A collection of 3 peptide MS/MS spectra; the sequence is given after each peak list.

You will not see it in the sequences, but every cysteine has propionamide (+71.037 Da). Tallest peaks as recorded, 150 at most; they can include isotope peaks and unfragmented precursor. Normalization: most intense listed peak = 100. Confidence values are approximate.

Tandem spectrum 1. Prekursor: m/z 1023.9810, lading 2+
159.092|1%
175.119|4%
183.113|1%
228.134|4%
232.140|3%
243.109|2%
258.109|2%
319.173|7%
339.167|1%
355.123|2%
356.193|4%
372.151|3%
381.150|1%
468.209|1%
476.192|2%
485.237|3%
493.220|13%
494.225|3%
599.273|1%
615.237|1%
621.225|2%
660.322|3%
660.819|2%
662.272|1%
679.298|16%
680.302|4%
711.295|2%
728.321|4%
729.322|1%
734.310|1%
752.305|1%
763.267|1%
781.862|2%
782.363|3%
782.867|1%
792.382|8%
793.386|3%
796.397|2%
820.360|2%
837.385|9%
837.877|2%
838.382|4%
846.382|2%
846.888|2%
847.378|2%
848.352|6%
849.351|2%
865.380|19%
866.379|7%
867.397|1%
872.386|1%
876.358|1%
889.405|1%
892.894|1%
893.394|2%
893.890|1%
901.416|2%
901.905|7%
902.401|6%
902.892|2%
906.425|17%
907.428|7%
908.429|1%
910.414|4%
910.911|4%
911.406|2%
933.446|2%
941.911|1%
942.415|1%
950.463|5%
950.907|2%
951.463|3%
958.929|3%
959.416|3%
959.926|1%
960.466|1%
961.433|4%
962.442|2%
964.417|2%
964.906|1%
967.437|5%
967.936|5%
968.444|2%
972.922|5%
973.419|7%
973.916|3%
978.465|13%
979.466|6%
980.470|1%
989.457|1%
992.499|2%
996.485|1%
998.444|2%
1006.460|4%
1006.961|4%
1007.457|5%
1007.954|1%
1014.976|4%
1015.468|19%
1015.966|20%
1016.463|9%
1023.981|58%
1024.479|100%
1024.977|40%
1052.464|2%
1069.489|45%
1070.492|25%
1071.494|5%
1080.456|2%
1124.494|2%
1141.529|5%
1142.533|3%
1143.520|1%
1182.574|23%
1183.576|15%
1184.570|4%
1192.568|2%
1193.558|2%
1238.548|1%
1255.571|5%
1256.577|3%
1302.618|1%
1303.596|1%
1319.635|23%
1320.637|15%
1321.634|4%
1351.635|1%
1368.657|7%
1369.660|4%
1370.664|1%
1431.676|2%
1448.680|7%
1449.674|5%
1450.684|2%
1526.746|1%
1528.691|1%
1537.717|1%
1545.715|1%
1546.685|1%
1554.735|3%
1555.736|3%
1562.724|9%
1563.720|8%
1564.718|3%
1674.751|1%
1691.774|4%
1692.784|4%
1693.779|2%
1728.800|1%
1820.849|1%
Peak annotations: 159.092 (W immonium), 175.119 (y1), 228.134 (b2), 232.140 (y2), 243.109 (int NQ), 258.109 (int QE), 319.173 (y3), 339.167 (b3-NH3), 356.193 (b3), 372.151 (int NQE), 381.150 (int NEH), 468.209 (b4-NH3), 476.192 (y4-NH3), 485.237 (b4), 493.220 (y4), 494.225 (y4 13C), 599.273 (b5), 660.322 (y10^2), 660.819 (y10^2 13C), 662.272 (y5-NH3), 679.298 (y5), 680.302 (y5 13C), 711.295 (b6-NH3), 728.321 (b6), 729.322 (b6 13C), 781.862 (y12^2), 782.363 (y12^2 13C), 782.867 (y12^2 13C2), 792.382 (y6), 793.386 (y6 13C), 837.385 (y13-H2O^2), 846.382 (y13^2), 846.888 (y13^2 13C), 848.352 (b7-NH3), 849.351 (b7-NH3 13C), 865.380 (b7), 866.379 (b7 13C), 889.405 (y7-NH3), 901.416 (y14-H2O^2), 901.905 (y14-NH3^2), 902.401 (y14-NH3^2 13C), 906.425 (y7), 907.428 (y7 13C), 908.429 (y7 13C2), 910.414 (y14^2), 910.911 (y14^2 13C), 911.406 (y14^2 13C2), 950.463 (a8), 951.463 (a8 13C), 958.929 (y15-NH3^2), 961.433 (b8-NH3), 962.442 (b8-NH3 13C), 967.437 (y15^2), 967.936 (y15^2 13C), 968.444 (y15^2 13C2), 978.465 (b8), 979.466 (b8 13C), 980.470 (b8 13C2), 1014.976 (prec-H2O^2), 1015.468 (prec-NH3^2), 1015.966 (prec-NH3^2 13C), 1016.463 (prec-NH3^2 13C2), 1023.981 (prec^2), 1024.479 (prec^2 13C), 1024.977 (prec^2 13C2), 1052.464 (y8-NH3), 1069.489 (y8), 1070.492 (y8 13C), 1071.494 (y8 13C2), 1124.494 (b9-NH3), 1141.529 (b9), 1142.533 (b9 13C), 1182.574 (y9), 1183.576 (y9 13C), 1184.570 (y9 13C2), 1238.548 (b10-NH3), 1255.571 (b10), 1256.577 (b10 13C), 1302.618 (y10-NH3), 1319.635 (y10), 1320.637 (y10 13C), 1321.634 (y10 13C2), 1351.635 (b11-NH3), 1368.657 (b11), 1369.660 (b11 13C), 1370.664 (b11 13C2), 1448.680 (y11), 1449.674 (y11 13C), 1450.684 (y11 13C2), 1526.746 (a12), 1537.717 (b12-NH3), 1554.735 (b12), 1555.736 (b12 13C), 1562.724 (y12), 1563.720 (y12 13C), 1564.718 (y12 13C2), 1691.774 (y13), 1692.784 (y13 13C), 1693.779 (y13 13C2)
Top candidate: LNQENEHIYNLWCSGR
Confidence in the match: 99%
Alternative assignments: none
Theoretical neutral mass: 2045.9378 Da
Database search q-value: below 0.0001
Protein: PAT complex subunit CCDC47 (CCDC47, Q96A33)
Location: 197-212
Stretches of unproven order: none

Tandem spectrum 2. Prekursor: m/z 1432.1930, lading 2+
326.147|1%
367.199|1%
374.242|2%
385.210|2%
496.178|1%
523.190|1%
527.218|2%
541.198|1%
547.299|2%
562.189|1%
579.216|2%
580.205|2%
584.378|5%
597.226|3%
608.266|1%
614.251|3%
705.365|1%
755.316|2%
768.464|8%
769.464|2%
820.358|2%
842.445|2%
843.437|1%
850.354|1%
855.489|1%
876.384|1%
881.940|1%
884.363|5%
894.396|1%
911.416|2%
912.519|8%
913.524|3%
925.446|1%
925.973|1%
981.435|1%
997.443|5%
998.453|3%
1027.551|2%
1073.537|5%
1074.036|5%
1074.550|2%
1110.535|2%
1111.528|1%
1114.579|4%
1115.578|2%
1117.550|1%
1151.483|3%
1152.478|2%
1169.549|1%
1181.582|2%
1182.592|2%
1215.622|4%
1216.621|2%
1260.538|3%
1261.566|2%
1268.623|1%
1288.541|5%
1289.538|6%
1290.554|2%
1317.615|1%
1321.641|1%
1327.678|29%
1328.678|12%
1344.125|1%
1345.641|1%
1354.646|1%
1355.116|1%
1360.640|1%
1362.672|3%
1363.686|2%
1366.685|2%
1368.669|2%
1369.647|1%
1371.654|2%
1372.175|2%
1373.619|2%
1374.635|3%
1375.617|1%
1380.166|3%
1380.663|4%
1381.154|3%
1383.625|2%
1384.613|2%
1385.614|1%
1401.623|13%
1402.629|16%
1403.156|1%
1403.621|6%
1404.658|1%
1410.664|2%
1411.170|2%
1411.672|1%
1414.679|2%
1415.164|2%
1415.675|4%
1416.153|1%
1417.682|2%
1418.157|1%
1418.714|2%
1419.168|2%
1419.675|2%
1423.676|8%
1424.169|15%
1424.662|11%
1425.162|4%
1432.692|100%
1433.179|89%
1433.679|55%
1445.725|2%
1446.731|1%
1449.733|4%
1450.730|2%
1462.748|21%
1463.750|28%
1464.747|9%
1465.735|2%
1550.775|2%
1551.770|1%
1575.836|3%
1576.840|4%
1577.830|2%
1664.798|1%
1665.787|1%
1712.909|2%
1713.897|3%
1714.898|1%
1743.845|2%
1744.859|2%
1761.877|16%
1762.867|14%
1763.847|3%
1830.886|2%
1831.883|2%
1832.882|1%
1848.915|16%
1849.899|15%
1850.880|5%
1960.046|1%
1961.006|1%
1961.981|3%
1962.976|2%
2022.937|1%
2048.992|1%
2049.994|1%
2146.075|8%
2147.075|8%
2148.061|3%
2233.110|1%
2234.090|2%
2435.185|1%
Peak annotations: 547.299 (y4), 705.365 (y6), 842.445 (y7), 1151.483 (b10), 1152.478 (b10 13C), 1260.538 (a11), 1268.623 (y11), 1288.541 (b11), 1289.538 (b11 13C), 1373.619 (a12), 1380.166 (y24-NH3^2), 1380.663 (y24-NH3^2 13C), 1381.154 (y24-NH3^2 13C2), 1383.625 (b12-H2O), 1401.623 (b12), 1402.629 (b12 13C), 1403.621 (b12 13C2), 1423.676 (prec-NH3^2), 1424.169 (prec-NH3^2 13C), 1424.662 (prec-NH3^2 13C2), 1425.162 (prec-NH3^2 13C3), 1445.725 (y13-NH3), 1446.731 (y13-NH3 13C), 1462.748 (y13), 1463.750 (y13 13C), 1464.747 (y13 13C2), 1575.836 (y14), 1576.840 (y14 13C), 1712.909 (y15), 1961.006 (y17-H2O), 1961.981 (y17-NH3), 1962.976 (y17-NH3 13C)
Top candidate: SNSFNSTFEHHLPPSPLEHGTPFQR
Confidence in the match: 90%
Alternative assignments: none
Theoretical neutral mass: 2862.3474 Da
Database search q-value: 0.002
Protein: Regulation of nuclear pre-mRNA domain-containing protein 2 (RPRD2, Q5VT52)
Location: 1183-1207
Stretches of unproven order: S1-H10, S15-E18, G20-T21, P22-R25

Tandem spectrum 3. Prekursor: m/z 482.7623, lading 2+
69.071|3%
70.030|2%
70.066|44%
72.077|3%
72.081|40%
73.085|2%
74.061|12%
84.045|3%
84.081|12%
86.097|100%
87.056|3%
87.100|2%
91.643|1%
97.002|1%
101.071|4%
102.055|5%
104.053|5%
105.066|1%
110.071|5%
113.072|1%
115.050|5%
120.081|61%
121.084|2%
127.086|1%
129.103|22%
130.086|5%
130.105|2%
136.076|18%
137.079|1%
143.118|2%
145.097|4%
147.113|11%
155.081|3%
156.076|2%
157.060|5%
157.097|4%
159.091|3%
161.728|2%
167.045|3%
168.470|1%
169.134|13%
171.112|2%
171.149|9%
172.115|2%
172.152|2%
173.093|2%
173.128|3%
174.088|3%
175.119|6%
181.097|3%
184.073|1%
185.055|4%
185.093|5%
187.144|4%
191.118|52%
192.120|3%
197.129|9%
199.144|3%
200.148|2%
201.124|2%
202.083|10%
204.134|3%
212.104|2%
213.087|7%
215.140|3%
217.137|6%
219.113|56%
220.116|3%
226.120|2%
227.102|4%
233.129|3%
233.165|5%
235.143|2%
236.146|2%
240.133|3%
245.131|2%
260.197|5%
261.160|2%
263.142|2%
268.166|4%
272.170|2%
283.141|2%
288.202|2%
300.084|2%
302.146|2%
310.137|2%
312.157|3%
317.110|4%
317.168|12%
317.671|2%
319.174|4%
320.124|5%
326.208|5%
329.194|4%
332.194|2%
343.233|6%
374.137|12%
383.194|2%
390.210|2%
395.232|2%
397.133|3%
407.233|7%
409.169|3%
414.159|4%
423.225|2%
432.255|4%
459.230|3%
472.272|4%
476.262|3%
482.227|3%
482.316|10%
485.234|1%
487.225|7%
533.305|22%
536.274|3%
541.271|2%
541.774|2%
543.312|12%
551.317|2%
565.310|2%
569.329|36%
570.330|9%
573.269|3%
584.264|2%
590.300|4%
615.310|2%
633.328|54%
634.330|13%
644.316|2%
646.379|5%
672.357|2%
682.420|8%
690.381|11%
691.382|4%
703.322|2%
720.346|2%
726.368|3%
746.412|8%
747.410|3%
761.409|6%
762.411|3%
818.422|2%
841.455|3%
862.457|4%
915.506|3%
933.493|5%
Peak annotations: 70.066 (P immonium), 84.045 (E-H2O immonium), 84.081 (K-NH3 immonium), 86.097 (L/I immonium), 87.100 (L/I immonium 13C), 102.055 (E immonium), 104.053 (M immonium), 120.081 (F immonium), 121.084 (F immonium 13C), 129.103 (y1-H2O), 130.086 (y1-NH3), 130.105 (y1-H2O 13C), 147.113 (y1), 191.118 (a2), 192.120 (a2 13C), 219.113 (b2), 220.116 (b2 13C), 227.102 (int PE), 233.165 (int FI-CO), 260.197 (y2), 261.160 (int FI), 317.168 (y5^2), 317.671 (y5^2 13C), 332.194 (b3), 343.233 (y3-CH4SO), 374.137 (int PEM(+15.99)), 390.210 (y3-NH3), 407.233 (y3), 487.225 (int IPEM(+15.99)), 536.274 (y4), 569.329 (y5-CH4SO), 570.330 (y5-CH4SO 13C), 633.328 (y5), 634.330 (y5 13C), 746.412 (y6), 747.410 (y6 13C)
Top candidate: AFIPEM(+15.99)LK
Confidence in the match: 99%
Alternative assignments: none
Theoretical neutral mass: 963.5099 Da
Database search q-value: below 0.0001
Protein: Nuclear respiratory factor 1 (NRF1, Q16656)
Location: 207-214
Stretches of unproven order: A1-F2

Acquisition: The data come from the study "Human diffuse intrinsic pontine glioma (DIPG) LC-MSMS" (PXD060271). Sample from Homo sapiens. The proteins were cleaved with trypsin. Tandem mass spectra were obtained on Q Exactive HF by means of HCD fragmentation.